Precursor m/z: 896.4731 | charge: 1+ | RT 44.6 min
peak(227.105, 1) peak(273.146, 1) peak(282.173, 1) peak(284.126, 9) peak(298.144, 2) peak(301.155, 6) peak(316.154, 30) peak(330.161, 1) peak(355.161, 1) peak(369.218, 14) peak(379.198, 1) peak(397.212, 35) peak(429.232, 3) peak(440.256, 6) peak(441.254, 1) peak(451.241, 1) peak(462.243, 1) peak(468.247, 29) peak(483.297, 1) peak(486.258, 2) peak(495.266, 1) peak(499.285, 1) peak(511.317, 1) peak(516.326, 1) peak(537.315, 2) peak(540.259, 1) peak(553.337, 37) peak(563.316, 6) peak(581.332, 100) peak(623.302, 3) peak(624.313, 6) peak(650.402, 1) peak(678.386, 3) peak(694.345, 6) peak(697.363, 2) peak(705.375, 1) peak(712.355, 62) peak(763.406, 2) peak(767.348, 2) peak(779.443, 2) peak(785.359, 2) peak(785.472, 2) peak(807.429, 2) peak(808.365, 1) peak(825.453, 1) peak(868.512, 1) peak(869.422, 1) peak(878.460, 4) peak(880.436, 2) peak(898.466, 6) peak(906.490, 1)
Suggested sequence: ALPEGLPEA
Match confidence: 0.99
Other contenders: none in contention
Modifications: none
Chemical formula: C40H65N9O14
Calculated monoisotopic mass: 895.4651 Da
Precursor mass error: +0.8 ppm
Share of listed intensity explained: 83%
Backbone bonds with an ion: 6 of 8
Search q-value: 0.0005
From protein: Growth/differentiation factor 15 (GDF15, Q99988)
Protein positions: 109-117
Protein's organism: Homo sapiens
Stretches of unproven order: A1-L2, P3-E4
Matched peaks: 581.332 (b6), 712.355 (y7), 553.337 (a6), 397.212 (internal LPEG), 316.154 (y3), 468.247 (b5), 284.126 (internal PEG), 694.345 (y7-H2O), 563.316 (b6-H2O), 440.256 (a5), 878.460 (prec-H2O), 429.232 (y4), 623.302 (internal PEGLPE), 678.386 (b7), 779.443 (a8), 486.258 (y5), 807.429 (b8), 298.144 (y3-H2O), 227.105 (internal PE), 441.254 (a5 M+1)

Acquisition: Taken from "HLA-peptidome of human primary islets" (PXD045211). Organism(s): Homo sapiens. Sample conditions: material: pancreatic islets; clinical group: non-diabetic donor; treatment: none (untreated); extract: HLA class I-bound peptides (W6/32 immunoprecipitation). No protease was used to prepare these peptides. For these measurements the instrument was timsTOF SCP.